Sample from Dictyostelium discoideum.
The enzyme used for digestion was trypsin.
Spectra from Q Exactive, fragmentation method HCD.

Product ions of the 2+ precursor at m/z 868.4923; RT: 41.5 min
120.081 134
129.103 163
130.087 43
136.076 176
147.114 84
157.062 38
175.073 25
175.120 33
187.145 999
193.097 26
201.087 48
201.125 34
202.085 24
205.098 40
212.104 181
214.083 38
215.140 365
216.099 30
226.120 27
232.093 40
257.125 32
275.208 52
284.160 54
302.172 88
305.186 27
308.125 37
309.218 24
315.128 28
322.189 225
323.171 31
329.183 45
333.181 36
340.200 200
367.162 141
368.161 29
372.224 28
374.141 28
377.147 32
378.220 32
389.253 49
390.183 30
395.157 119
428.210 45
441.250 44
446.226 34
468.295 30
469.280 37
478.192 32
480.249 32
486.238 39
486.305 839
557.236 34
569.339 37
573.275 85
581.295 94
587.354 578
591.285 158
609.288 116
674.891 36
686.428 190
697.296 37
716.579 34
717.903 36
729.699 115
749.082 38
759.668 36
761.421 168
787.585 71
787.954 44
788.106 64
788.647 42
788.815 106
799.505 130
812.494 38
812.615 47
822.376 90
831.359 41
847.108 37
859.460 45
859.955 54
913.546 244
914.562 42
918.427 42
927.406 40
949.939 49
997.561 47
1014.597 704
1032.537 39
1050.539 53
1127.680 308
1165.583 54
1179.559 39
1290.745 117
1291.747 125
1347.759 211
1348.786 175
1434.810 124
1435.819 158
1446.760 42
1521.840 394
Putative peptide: TLSSGYITNLVTPNKK, confident, 99%
Mods: none; Formula: C77H130N20O25; Theoretical neutral mass: 1734.9516 Da; Intensity explained: 75%; Bonds covered: 14 of 15; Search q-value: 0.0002; Protein: Uncharacterized protein (DDB_G0294587, Q1ZXP2); Organism: Dictyostelium discoideum
Matched peaks: 129.103 [y(1)-H2O]; 130.087 [y(1)-NH3]; 136.076 [imm(Y)]; 147.114 [y(1)]; 157.062 [internal-SS-H2O]; 175.073 [internal-SS]; 187.145 [a(2)]; 201.125 [internal-LS]; 212.104 [internal-PN]; 214.083 [internal-SSG-H2O]; 215.140 [b(2)]; 216.099 [internal-TN]; 232.093 [internal-SSG]; 275.208 [y(2)]; 284.160 [b(3)-H2O]; 302.172 [b(3)]; 308.125 [internal-SGY]; 329.183 [internal-ITN]; 340.200 [internal-PNK]; 372.224 [y(3)-NH3]; 389.253 [y(3)]; 395.157 [internal-SSGY]; 428.210 [b(5)-H2O]; 441.250 [internal-TPNK]; 446.226 [b(5)]; 468.295 [y(4)-H2O]; 469.280 [y(4)-NH3]; 486.305 [y(4)]; 569.339 [y(5)-H2O]; 581.295 [a(6)]; 587.354 [y(5)]; 591.285 [b(6)-H2O]; 609.288 [b(6)]; 686.428 [y(6)]; 717.903 [y(13)++]; 761.421 [y(14)++]; 799.505 [y(7)]; 913.546 [y(8)]; 997.561 [y(9)-NH3]; 1014.597 [y(9)]; 1032.537 [b(10)-H2O]; 1050.539 [b(10)]; 1127.680 [y(10)]; 1290.745 [y(11)]; 1291.747 [y(11) isotope]; 1347.759 [y(12)]; 1434.810 [y(13)]; 1435.819 [y(13) isotope]; 1521.840 [y(14)]